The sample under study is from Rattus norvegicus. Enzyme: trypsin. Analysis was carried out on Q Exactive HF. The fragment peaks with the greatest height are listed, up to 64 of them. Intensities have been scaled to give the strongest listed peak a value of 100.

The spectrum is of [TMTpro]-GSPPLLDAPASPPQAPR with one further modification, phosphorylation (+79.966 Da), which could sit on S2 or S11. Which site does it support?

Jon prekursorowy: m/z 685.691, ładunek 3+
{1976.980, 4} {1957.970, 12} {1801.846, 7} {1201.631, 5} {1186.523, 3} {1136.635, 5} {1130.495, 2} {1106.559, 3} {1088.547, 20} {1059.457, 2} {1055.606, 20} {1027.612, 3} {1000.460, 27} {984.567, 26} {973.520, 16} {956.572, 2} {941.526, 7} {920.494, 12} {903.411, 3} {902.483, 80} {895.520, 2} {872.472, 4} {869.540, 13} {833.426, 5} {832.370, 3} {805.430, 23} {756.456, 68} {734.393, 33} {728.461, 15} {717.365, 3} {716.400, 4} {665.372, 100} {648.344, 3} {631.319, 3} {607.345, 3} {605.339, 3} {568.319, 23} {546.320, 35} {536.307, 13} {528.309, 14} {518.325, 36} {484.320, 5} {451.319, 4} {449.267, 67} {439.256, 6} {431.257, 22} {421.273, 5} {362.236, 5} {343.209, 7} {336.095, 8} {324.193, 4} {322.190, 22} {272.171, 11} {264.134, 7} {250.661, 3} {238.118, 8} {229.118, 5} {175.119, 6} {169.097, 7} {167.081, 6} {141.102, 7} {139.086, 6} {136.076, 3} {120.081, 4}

It is S11, and not S2, that fits b2 at 449.267, b3 at 546.320 and b5 at 756.456. The modified site is S11, giving [TMTpro]-GSPPLLDAPAS[Phospho]PPQAPR.

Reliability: 99%
Labelled peaks: 141.102 is internal AP-CO | 169.097 is internal AP | 175.119 is y1 | 229.118 is internal LD | 272.171 is y2 | 336.095 is internal PAS[Phospho] | 343.209 is y3 | 362.236 is b1 | 421.273 is a2 | 431.257 is b2-H2O | 439.256 is internal PLLD | 449.267 is b2 | 518.325 is a3 | 528.309 is b3-H2O | 536.307 is internal PPLLD | 546.320 is b3 | 568.319 is y5 | 607.345 is internal PPLLDA | 648.344 is y6-NH3 | 665.372 is y6 | 728.461 is a5 | 734.393 is y7-H3PO4 | 756.456 is b5 | 805.430 is y8-H3PO4 | 832.370 is y7 | 869.540 is b6 | 902.483 is y9-H3PO4 | 903.411 is y8 | 956.572 is a7 | 973.520 is y10-H3PO4 | 984.567 is b7 | 1000.460 is y9 | 1027.612 is a8 | 1055.606 is b8 | 1088.547 is y11-H3PO4 | 1186.523 is y11 | 1201.631 is y12-H3PO4